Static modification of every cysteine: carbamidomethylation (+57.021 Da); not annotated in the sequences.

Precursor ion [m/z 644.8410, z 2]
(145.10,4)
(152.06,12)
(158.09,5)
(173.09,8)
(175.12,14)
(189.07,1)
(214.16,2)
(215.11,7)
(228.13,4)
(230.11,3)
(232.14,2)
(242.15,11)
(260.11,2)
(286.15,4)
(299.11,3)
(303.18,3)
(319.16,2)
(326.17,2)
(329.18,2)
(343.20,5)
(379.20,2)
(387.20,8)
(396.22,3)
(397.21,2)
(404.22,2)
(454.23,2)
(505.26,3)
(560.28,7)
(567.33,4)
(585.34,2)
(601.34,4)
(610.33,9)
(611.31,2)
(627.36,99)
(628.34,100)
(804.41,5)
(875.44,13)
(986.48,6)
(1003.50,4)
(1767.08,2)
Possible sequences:
#1 TAIQAADISVDGK, probability 90%
Elemental formula: C54H93N15O21
Calculated monoisotopic mass: 1287.6670 Da
Bonds covered: 6 of 12
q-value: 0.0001
Protein: WD_REPEATS_REGION domain-containing protein (CELE_F02E9.10, A5Z2V7)
Position in protein: 75-87
Taxon: Caenorhabditis elegans
Measured neutral mass: 1287.667 Da
Assignments:
145.10: a2
173.09: b2
319.16: y3
396.22: b4-H2O
397.21: b4-NH3
505.26: y5
804.41: y8
875.44: y9
986.48: y10-NH3
1003.50: y10

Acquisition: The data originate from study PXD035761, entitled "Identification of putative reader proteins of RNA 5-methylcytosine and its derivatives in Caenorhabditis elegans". Derived from Caenorhabditis elegans. Conditions of this sample: material: whole worm lysate, RNA bait pulldown; time: gravid adult; medium: NGM plates with E. coli HB101. Proteins were digested with trypsin. Instrument | Q Exactive. Multiply charged fragments may be listed at their singly charged m/z, since the data were charge-deconvoluted.